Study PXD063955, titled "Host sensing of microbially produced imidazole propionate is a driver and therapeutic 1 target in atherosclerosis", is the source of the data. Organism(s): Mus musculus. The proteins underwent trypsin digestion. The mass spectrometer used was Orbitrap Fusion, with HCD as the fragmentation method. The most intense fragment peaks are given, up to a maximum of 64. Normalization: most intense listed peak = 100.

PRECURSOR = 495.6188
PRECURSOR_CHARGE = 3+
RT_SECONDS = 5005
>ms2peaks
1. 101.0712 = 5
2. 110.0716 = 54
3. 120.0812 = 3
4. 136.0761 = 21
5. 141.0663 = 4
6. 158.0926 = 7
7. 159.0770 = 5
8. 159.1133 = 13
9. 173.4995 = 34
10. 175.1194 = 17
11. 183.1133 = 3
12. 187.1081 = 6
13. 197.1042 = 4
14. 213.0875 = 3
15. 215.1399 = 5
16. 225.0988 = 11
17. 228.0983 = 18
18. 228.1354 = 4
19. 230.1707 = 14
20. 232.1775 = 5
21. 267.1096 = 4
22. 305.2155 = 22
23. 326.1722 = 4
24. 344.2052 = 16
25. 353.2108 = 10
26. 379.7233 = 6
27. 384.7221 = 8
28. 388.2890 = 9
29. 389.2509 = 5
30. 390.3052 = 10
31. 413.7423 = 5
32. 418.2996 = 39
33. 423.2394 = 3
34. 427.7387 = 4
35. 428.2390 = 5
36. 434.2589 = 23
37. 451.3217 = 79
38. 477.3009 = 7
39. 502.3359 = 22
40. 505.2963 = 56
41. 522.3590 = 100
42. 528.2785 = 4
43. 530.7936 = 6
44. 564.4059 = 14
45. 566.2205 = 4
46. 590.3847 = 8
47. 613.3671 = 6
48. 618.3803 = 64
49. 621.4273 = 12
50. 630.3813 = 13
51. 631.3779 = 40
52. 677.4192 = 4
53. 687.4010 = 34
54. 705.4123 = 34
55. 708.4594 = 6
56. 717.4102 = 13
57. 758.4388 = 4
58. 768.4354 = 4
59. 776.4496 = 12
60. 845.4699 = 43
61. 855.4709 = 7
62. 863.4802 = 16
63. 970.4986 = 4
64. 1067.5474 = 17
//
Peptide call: [TMTpro]-IPDSHEITLR (99%)
Mods: a TMTpro tag on the N-terminus; Molecular formula: C59[13C]7H110N16[15N]2O20; Theoretical neutral mass: 1483.8319 Da; Bond coverage: 8 of 9; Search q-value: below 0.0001; Taxon: Mus musculus; Precursor neutral mass: 1483.835 Da
Interpreted peaks: 175.1194 is y1, 389.2509 is y3, 502.3359 is y4, 631.3779 is y5, 768.4354 is y6, 384.7221 is y6++, 855.4709 is y7, 428.2390 is y7++, 970.4986 is y8, 1067.5474 is y9, 418.2996 is b1, 630.3813 is b3, 717.4102 is b4, 427.7387 is b5++, 158.0926 is y1-NH3, 613.3671 is y5-H2O, 390.3052 is a1, 566.2205 is int. PDSHE, 110.0716 is imm(H), 305.2155 is whole tag